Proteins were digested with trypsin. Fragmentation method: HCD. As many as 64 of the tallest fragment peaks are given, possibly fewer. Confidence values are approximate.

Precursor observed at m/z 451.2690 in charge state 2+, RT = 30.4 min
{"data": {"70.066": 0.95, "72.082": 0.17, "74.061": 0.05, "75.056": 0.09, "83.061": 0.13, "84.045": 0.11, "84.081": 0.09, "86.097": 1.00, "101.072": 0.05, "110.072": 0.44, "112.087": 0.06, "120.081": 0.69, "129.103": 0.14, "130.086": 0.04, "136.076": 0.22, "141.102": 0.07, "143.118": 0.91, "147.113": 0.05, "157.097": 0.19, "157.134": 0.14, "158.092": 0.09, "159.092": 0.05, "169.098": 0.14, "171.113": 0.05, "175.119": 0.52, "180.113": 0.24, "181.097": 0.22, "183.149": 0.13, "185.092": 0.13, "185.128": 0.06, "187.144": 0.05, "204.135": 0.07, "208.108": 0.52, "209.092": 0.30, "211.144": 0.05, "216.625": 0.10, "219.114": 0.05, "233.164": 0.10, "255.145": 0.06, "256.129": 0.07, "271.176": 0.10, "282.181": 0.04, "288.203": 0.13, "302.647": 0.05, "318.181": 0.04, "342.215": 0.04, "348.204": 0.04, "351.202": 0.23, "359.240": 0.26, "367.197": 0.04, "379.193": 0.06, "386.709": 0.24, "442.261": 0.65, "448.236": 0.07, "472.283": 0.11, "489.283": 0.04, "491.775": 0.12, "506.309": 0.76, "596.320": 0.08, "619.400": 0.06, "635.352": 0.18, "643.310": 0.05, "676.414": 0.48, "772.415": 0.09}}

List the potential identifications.
QPGIFALR 90%

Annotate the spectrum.
immonium P = 70.066 | immonium Q-NH3 = 84.045 | immonium L/I = 86.097 | a1 = 101.072 | immonium R-NH3 = 112.087 | immonium F = 120.081 | internal GI-CO = 143.118 | internal AL-CO = 157.134 | y1-NH3 = 158.092 | internal GI = 171.113 | y1 = 175.119 | internal AL = 185.128 | b2-H2O = 208.108 | b2-NH3 = 209.092 | internal FA = 219.114 | a3 = 255.145 | y2-NH3 = 271.176 | y2 = 288.203 | internal GIF = 318.181 | y3-NH3 = 342.215 | y3 = 359.240 | b4-NH3 = 379.193 | parent-H2O 2+ = 442.261 | y4-NH3 = 489.283 | y4 = 506.309 | b6-H2O = 596.320 | y6 = 676.414

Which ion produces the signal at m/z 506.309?
m/z 506.309 corresponds to y4, i.e. the last 4 residues (FALR), charge 1+.